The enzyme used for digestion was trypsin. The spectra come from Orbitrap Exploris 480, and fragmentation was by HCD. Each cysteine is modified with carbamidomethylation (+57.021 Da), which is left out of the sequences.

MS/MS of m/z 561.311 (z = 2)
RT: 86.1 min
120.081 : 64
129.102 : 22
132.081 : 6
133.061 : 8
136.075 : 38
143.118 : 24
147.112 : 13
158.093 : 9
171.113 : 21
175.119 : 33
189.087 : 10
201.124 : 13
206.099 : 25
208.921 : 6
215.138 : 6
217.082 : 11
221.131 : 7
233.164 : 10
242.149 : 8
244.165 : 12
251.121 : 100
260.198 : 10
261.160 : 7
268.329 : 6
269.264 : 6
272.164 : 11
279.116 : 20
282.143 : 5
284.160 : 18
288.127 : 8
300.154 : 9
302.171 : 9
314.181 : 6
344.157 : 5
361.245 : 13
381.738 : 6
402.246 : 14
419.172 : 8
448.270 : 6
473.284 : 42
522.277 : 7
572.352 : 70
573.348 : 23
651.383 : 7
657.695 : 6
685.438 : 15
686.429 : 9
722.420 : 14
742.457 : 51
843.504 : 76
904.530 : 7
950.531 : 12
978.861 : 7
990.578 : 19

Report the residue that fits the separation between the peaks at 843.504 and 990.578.
Taking the difference yields 147.074, in agreement with phenylalanine (F), residue mass 147.068.

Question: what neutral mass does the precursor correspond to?
Computed: 1120.607 Da. Method: (m/z − 1.00728) × 2.

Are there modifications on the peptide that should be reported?
No modification to report.

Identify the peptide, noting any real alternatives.
MFTGIVAAVGR
Chance of being right: 0.99
Not ruled out: none

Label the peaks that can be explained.
175.119 = y(1), 402.246 = y(4), 473.284 = y(5), 572.352 = y(6), 685.438 = y(7), 742.457 = y(8), 843.504 = y(9), 990.578 = y(10), 279.116 = b(2), 158.093 = y(1)-NH3, 314.181 = y(3)-NH3, 419.172 = b(4)-H2O, 251.121 = a(2), 143.118 = int(GI-CO), 171.113 = int(GI), 242.149 = int(VAA), 120.081 = immonium F

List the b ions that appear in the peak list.
b2.

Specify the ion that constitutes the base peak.
m/z 251.121 is identified as a(2), representing the first 2 residues (MF), charge 1+, minus CO.